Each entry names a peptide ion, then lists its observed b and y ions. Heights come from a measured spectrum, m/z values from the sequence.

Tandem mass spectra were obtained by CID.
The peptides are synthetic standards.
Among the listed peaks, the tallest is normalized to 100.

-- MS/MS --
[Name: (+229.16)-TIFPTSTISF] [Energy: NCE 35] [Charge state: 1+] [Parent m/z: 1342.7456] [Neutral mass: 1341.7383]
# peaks
444.302 Th, 23 b2
591.370 Th, 81 b3
688.423 Th, 4 b4
752.383 Th, 18 y7
789.471 Th, 21 b5
876.503 Th, 30 b6
899.451 Th, 23 y8
977.551 Th, 69 b7
1012.535 Th, 3 y9
1090.635 Th, 100 b8
1177.667 Th, 83 b9

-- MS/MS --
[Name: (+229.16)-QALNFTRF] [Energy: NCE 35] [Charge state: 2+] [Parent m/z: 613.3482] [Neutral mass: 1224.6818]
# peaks
322.187 Th, 5 y2
342.677 Th, 1 y5++
358.229 Th, 44 b1
423.235 Th, 8 y3
429.266 Th, 44 b2
434.737 Th, 4 y7++
530.809 Th, 100 b7++
542.350 Th, 44 b3
570.303 Th, 12 y4
656.393 Th, 57 b4
684.346 Th, 19 y5
797.430 Th, 24 y6
803.461 Th, 45 b5
868.468 Th, 57 y7
904.509 Th, 29 b6
1060.610 Th, 1 b7

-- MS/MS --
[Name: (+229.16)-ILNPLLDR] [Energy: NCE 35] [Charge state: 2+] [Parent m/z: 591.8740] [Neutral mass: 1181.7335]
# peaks
175.119 Th, 20 y1
290.146 Th, 2 y2
343.254 Th, 29 b1
403.230 Th, 3 y3
456.338 Th, 23 b2
516.314 Th, 1 y4
570.381 Th, 83 b3
613.367 Th, 23 y5
667.434 Th, 4 b4
727.410 Th, 22 y6
780.518 Th, 33 b5
840.494 Th, 55 y7
893.602 Th, 20 b6
1008.629 Th, 100 b7

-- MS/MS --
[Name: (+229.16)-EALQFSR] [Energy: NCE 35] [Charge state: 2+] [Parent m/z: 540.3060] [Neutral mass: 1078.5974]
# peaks
175.119 Th, 16 y1
262.151 Th, 5 y2
359.213 Th, 35 b1
409.219 Th, 12 y3
430.250 Th, 46 b2
543.334 Th, 14 b3
650.362 Th, 16 y5
671.393 Th, 100 b4
721.399 Th, 52 y6
818.461 Th, 52 b5
905.493 Th, 38 b6

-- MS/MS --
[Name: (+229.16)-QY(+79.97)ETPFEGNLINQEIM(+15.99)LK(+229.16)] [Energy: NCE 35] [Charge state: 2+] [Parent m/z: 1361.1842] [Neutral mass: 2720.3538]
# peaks
376.276 Th, 2 y1
489.360 Th, 18 y2
601.258 Th, 11 b2
636.395 Th, 15 y3
673.899 Th, 2 y9++
730.301 Th, 40 b3
730.921 Th, 12 y10++
749.479 Th, 20 y4
759.432 Th, 2 y11++
823.953 Th, 2 y12++
831.349 Th, 53 b4
878.522 Th, 15 y5
897.487 Th, 3 y13++
928.401 Th, 3 b5
946.013 Th, 4 y14++
996.537 Th, 5 y15++
1006.580 Th, 18 y6
1061.059 Th, 4 y16++
1075.470 Th, 30 b6
1120.623 Th, 71 y7
1182.573 Th, 4 y17++
1204.512 Th, 100 b7
1233.707 Th, 33 y8
1261.534 Th, 20 b8
1346.792 Th, 12 y9
1375.577 Th, 22 b9
1460.834 Th, 17 y10
1488.661 Th, 35 b10
1517.856 Th, 67 y11
1601.745 Th, 65 b11
1646.898 Th, 19 y12
1715.788 Th, 24 b12
1793.967 Th, 5 y13
1843.847 Th, 14 b13
1891.020 Th, 62 y14
1972.889 Th, 20 b14
1992.067 Th, 16 y15

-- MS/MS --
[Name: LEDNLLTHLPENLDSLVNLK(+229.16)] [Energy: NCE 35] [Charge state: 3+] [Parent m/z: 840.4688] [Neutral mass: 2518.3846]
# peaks
358.161 Th, 2 b3
376.276 Th, 36 y1
472.204 Th, 1 b4
489.360 Th, 24 y2
565.853 Th, 1 y8++
585.288 Th, 5 b5
603.403 Th, 100 y3
622.874 Th, 2 y9++
638.333 Th, 3 b11++
687.396 Th, 2 y10++
695.354 Th, 7 b12++
698.372 Th, 3 b6
702.471 Th, 63 y4
735.922 Th, 11 y11++
751.896 Th, 18 b13++
792.464 Th, 4 y12++
799.420 Th, 3 b7
809.410 Th, 21 b14++
815.555 Th, 10 y5
852.926 Th, 16 b15++
860.993 Th, 2 y13++
902.587 Th, 27 y6
909.468 Th, 40 b16++
911.517 Th, 7 y14++
936.479 Th, 9 b8
959.002 Th, 57 b17++
968.059 Th, 4 y15++
1016.023 Th, 32 b18++
1017.614 Th, 27 y7
1024.601 Th, 2 y16++
1049.563 Th, 13 b9
1072.565 Th, 59 b19++
1081.623 Th, 2 y17++
1130.698 Th, 3 y8
1139.136 Th, 2 y18++
1146.615 Th, 2 b10
1275.658 Th, 3 b11
1389.701 Th, 2 b12
1502.785 Th, 1 b13
1617.812 Th, 1 b14